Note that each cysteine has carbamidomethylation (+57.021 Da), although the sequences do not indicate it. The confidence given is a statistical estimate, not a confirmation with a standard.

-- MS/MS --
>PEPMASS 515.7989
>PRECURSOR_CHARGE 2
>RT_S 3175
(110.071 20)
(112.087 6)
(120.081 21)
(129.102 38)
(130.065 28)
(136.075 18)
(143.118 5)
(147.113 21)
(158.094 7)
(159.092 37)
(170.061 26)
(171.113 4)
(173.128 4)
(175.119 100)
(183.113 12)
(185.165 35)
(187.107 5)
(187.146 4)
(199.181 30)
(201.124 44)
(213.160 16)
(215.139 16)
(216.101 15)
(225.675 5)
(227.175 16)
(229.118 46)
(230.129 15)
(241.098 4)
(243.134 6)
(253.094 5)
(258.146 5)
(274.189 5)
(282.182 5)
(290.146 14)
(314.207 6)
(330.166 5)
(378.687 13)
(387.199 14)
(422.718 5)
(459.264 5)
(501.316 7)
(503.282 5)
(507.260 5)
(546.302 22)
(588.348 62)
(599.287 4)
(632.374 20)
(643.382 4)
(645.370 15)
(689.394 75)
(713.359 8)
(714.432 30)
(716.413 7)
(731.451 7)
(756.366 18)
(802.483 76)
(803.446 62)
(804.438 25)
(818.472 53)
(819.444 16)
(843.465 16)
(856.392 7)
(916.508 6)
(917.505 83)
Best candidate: IDLTSQVVR - 0.99
Chemical formula: C44H79N13O15
Theoretical neutral mass: 1029.5819 Da
Cleavages seen: 7 of 8
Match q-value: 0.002
Protein match: peptidylprolyl isomerase (A0A3Q7GCN2)
Residues: 203-211
Neutral mass: 1029.583 Da
Residues whose order the peaks leave open: Q6-V7
Peak identities:
- immonium R-NH3, 112.087
- y1-NH3, 158.094
- y1, 175.119
- a2, 201.124
- b2, 229.118
- y2, 274.189
- a3, 314.207
- int DLT, 330.166
- y4, 501.316
- y5, 588.348
- y6, 689.394
- y7, 802.483
- y8, 917.505

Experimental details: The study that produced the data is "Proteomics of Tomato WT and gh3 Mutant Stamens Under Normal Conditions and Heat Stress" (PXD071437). Derived from Solanum lycopersicum. Recorded for this sample: strain: Micro-Tom; material: stamens from 10 mm floral buds. Proteins were cut into peptides with trypsin. Instrument of acquisition: Q Exactive.